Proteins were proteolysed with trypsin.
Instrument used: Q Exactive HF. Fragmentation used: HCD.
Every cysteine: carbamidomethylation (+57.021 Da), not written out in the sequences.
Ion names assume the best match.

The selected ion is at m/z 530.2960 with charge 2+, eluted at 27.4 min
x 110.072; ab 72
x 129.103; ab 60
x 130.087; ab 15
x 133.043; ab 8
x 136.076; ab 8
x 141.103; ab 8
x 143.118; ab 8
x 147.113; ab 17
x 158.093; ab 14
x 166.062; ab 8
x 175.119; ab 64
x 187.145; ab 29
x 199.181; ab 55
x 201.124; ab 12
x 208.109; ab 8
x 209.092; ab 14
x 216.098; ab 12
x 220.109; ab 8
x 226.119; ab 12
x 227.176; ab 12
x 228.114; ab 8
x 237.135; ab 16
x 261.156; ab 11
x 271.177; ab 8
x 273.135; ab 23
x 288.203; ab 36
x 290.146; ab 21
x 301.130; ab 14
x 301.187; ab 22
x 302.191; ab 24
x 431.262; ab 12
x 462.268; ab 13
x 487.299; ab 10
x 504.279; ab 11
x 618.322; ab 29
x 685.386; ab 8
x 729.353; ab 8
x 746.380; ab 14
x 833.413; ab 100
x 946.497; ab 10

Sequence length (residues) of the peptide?
Length: 9 residues.

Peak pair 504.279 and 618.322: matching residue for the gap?
The interval measures 114.043 and matches asparagine (N), residue mass 114.043.

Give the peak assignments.
y1-NH3 at 158.093, y1 at 175.119, a2 at 199.181, internal-LS at 201.124, internal-SQ at 216.098, b2 at 227.176, y2-NH3 at 271.177, y2 at 288.203, y4 at 504.279, y5 at 618.322, y6-NH3 at 729.353, y6 at 746.380, y7 at 833.413, y8 at 946.497

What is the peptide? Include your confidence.
LLSQNSEIR, 99%

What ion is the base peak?
That peak, m/z 833.413, is y7: the last 7 residues (SQNSEIR), charge 1+.

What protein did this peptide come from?
Radial spoke head 14 homolog (Rsph14, Q9D3W1), residues 197 to 205.

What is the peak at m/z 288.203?
The signal at m/z 288.203 corresponds to y2, namely the last 2 residues (IR), charge 1+.

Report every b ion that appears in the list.
b2.